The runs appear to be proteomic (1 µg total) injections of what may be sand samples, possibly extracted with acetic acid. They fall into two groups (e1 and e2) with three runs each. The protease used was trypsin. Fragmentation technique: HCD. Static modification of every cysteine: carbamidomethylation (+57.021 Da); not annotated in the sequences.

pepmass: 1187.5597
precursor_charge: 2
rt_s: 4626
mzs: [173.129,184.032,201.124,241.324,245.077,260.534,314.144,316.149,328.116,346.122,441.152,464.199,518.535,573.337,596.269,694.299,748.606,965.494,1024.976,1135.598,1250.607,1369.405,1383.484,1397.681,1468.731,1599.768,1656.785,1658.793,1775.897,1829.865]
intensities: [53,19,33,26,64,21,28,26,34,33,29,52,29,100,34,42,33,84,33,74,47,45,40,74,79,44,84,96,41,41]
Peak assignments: 173.13: a2, 201.12: b2, 245.08: internal-DE, 314.14: internal-GQQ, 316.15: b3, 328.12: internal-DET-18, 346.12: internal-DET, 464.20: internal-FMGQ, 573.34: y5, 965.49: y8, 1135.60: y10, 1250.61: y11, 1397.68: y12, 1468.73: y13, 1599.77: y14, 1656.79: y15
Sequence: SIDETTAGMAFDGINFMGQQLK (confidence 90%)
Modified residues: none; Formula: C102H160N26O35S2; Error: +2.8 ppm; Order not shown by the fragments: S1-I2, E4-A7, G13-I14, N15-M17, G18-K22